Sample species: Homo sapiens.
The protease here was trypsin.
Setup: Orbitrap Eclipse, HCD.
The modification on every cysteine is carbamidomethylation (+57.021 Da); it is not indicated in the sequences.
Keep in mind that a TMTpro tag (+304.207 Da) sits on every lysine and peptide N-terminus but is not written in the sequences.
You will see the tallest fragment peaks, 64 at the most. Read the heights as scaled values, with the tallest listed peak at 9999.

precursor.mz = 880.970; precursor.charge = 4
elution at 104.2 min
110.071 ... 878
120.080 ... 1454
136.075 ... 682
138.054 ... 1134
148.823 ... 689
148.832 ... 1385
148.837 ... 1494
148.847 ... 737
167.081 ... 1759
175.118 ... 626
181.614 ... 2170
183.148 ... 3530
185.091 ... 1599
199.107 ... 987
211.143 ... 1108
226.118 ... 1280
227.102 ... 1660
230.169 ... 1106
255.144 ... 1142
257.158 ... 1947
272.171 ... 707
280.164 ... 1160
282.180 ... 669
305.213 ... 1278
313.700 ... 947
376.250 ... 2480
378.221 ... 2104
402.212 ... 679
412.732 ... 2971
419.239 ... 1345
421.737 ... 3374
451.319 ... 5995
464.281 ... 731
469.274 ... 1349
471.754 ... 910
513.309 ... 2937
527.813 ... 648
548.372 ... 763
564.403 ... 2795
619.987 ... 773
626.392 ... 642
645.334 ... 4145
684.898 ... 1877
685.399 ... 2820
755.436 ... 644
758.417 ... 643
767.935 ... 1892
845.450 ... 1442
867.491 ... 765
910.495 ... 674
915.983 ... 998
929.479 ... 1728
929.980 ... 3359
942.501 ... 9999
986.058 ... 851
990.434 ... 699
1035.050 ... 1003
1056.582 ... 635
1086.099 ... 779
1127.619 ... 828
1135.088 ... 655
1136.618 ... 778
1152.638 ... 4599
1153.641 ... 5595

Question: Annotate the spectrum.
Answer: y(1) +R (175.118), y(2) +P (272.171), y(3) +F (419.239), y(5) +PE (645.334), y(6) +L (758.417), y(7) +S (845.450), y(8) +P (942.501), y(8)²⁺ (471.754), y(10) +PI (1152.638), b(1) +A (376.250), b(2) +H (513.309), b(2)²⁺ (257.158), b(3) +L (626.392), b(3)²⁺ (313.700), b(4) +E (755.436), b(4)²⁺ (378.221), b(5)²⁺ +S (421.737), b(7)²⁺ +LV (527.813), b(10)²⁺ +ASR (684.898), b(14)²⁺ (929.479), b(14)³⁺ (619.987), y(2)-NH3 (255.144), y(3)-NH3 (402.212), b(5)-H2O²⁺ (412.732), b(6)-H2O²⁺ (469.274), b(12)-H3PO4²⁺ (767.935), PS-H2O internal (167.081), PL-CO internal (183.148), PS internal (185.091), TP internal (199.107), PL internal (211.143), PQ internal (226.118), PE internal (227.102), PLA internal (282.180), imm(H) (110.071), imm(F) (120.080), cleaved tag (305.213), b(10)²⁺+i (685.399), b(14)²⁺+i (929.980), y(10)+i (1153.641)

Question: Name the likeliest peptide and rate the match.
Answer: AHLESLVASRPS(ph)PQPLAETPIPSLPEFPR
Confidence in the match: fairly high
Runners-up: AHLES(ph)LVASRPSPQPLAETPIPSLPEFPR - very low

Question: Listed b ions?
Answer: b1, b2, b3, b4, b5, b7, b10 and b14.

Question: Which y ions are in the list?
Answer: y1, y2, y3, y5, y6, y7, y8 and y10.

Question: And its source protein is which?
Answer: Tensin-1 (TNS1, Q9HBL0), residues 795 to 823.

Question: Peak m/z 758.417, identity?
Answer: m/z 758.417: y(6), the last 6 residues (LPEFPR), charge 1+.